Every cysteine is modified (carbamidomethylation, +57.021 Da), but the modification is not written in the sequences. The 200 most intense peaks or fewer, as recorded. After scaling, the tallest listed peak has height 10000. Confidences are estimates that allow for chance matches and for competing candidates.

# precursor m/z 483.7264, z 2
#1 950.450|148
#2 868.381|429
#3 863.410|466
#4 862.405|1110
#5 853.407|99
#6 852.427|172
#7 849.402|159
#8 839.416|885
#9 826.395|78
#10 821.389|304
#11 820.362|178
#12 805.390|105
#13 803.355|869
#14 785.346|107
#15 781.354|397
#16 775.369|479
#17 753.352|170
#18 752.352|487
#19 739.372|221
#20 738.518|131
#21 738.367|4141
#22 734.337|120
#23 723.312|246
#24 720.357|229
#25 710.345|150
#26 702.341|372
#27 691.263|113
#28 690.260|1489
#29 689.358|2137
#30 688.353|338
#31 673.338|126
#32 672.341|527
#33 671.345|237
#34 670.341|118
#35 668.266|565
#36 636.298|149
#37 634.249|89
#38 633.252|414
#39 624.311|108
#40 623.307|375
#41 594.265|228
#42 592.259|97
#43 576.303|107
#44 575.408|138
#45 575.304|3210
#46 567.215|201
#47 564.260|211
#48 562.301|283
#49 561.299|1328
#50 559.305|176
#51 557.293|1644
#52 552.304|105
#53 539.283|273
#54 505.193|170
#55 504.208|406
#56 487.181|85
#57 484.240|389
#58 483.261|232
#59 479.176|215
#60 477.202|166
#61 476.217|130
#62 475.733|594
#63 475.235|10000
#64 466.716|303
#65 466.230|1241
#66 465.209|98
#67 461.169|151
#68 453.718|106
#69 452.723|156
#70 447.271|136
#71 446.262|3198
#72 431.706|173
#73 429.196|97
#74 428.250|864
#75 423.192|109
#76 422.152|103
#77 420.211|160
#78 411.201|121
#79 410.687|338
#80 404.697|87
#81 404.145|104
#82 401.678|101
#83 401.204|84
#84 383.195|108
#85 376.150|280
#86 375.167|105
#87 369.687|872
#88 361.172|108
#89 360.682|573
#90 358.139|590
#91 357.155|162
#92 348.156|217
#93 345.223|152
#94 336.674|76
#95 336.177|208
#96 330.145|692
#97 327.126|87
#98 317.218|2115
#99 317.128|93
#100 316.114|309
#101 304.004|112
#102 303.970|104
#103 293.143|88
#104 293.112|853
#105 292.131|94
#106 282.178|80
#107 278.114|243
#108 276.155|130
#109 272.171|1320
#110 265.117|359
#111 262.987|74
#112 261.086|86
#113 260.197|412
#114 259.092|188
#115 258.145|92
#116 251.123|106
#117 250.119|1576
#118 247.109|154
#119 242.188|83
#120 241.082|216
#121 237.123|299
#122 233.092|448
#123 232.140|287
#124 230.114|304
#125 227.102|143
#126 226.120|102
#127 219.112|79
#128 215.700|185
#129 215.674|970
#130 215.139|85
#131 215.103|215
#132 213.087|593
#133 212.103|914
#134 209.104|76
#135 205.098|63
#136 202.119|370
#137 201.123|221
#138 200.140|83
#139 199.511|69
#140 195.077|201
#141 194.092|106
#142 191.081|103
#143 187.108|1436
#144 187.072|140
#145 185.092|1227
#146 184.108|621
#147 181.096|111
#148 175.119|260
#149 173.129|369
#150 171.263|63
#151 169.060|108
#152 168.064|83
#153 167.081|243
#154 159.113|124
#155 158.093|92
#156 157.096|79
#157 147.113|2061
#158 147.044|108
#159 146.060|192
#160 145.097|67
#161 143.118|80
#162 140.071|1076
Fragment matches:
- y1, 147.11
- y2, 276.16
- y3, 423.19
- y5, 623.31
- y6, 752.35
- b2, 215.10
- y2-H2O, 258.15
- y5-CH4SO, 559.31
- y6-CH4SO, 688.35
- y6-H2O, 734.34
- a2, 187.11
- y5 13C, 624.31
- y6 13C, 753.35
Peptide call: DVESLM[Oxidation]EK (90%)
Modifications: oxidation on M6; Formula: C39H67N9O17S; Calculated mass: 965.4376 Da; Error: +0.7 ppm; Matched intensity: 8%; Cleavages seen: 5 of 7; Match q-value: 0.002; Neutral mass: 965.438 Da
Probably co-isolated: QTYEEGLK (2+, m/z 484.24): b2 230.11, y2 260.20, y3 317.22, y4 446.26, y5 575.30, y6 738.37, y7 839.42

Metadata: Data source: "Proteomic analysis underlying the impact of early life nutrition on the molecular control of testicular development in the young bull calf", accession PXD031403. Organism: Bos taurus. Experimental condition: material: testes parenchyma. enzyme=trypsin. Spectra from Q Exactive, fragmentation method HCD.